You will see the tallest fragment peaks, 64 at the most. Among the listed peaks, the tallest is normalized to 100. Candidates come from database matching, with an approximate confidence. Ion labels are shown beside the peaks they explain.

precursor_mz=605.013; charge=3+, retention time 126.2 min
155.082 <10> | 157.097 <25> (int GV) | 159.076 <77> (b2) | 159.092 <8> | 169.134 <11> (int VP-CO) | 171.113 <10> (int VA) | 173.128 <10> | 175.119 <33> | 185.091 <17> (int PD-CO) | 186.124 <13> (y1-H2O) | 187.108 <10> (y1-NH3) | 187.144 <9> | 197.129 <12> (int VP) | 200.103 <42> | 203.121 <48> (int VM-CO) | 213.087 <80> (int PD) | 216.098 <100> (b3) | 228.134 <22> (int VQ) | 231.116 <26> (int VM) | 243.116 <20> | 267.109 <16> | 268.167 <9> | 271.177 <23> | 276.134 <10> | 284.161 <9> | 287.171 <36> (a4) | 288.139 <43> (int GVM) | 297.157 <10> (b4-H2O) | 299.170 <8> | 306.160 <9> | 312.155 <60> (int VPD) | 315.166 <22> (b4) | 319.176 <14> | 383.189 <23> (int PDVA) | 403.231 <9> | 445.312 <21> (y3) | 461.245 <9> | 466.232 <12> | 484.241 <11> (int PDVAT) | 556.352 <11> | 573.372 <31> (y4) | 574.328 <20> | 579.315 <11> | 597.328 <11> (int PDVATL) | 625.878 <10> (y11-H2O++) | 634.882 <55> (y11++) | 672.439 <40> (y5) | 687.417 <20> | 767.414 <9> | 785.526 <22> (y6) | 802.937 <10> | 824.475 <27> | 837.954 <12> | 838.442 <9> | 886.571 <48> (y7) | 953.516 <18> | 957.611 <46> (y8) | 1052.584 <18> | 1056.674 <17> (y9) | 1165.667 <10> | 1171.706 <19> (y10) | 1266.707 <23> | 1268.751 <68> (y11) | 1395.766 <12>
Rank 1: SAGVMVPDVATLVQKLK[Carbamidomethyl] (likely)
Neutral mass: 1812.017 Da

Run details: The biological source of the sample is Cupriavidus metallidurans CH34. Experimental condition: medium: Tris-buffered mineral salt medium with sodium gluconate. The proteins had been digested by trypsin. Data were collected with HCD fragmentation on Orbitrap Exploris 480.